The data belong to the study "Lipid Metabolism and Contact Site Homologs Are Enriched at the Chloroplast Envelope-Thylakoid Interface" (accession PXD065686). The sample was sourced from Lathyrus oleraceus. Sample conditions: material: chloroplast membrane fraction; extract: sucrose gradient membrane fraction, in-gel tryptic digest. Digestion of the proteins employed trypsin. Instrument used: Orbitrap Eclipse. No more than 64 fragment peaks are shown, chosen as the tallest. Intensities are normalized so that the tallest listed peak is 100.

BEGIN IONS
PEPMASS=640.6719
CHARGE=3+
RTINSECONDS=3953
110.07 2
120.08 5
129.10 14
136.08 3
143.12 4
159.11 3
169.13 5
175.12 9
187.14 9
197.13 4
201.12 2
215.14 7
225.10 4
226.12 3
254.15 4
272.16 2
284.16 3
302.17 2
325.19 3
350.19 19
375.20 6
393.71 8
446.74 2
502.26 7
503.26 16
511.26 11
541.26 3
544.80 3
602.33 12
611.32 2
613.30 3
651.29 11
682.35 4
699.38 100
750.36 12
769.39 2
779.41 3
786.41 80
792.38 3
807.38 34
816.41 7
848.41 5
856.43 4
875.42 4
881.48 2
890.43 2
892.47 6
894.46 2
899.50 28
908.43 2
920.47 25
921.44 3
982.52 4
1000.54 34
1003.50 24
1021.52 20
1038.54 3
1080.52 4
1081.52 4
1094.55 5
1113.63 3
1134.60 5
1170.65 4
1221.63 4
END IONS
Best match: KFGASC[+57.0215]VGITLSPVQAER (prob. 99%)
PTMs: carbamidomethylation on C6
Theoretical neutral mass: 1918.9935 Da
Cleavages seen: 11 of 17
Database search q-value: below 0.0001
Observed mass: 1918.994 Da
Stretches of unproven order: K1-C6, A16-E17
Identified fragments:
120.08 → F immonium
169.13 → internal-PV-28
175.12 → y1
187.14 → internal-IT-28
197.13 → internal-PV
201.12 → internal-LS
215.14 → internal-IT
254.15 → internal-GIT-18
272.16 → internal-GIT
284.16 → internal-SPV
302.17 → internal-TLS
325.19 → internal-PVQ
350.19 → y6^2
375.20 → y3
393.71 → y7^2
502.26 → b10-18^2
503.26 → y4
511.26 → b10^2
602.33 → y5
611.32 → b12^2
651.29 → b6
682.35 → y6-17
699.38 → y6
750.36 → b7
769.39 → y7-17
786.41 → y7
807.38 → b8
881.48 → y8-18
892.47 → a9
899.50 → y8
920.47 → b9
982.52 → y9-18
1000.54 → y9
1003.50 → b10-18
1021.52 → b10
1113.63 → y10
1134.60 → b11
1170.65 → y11
1221.63 → b12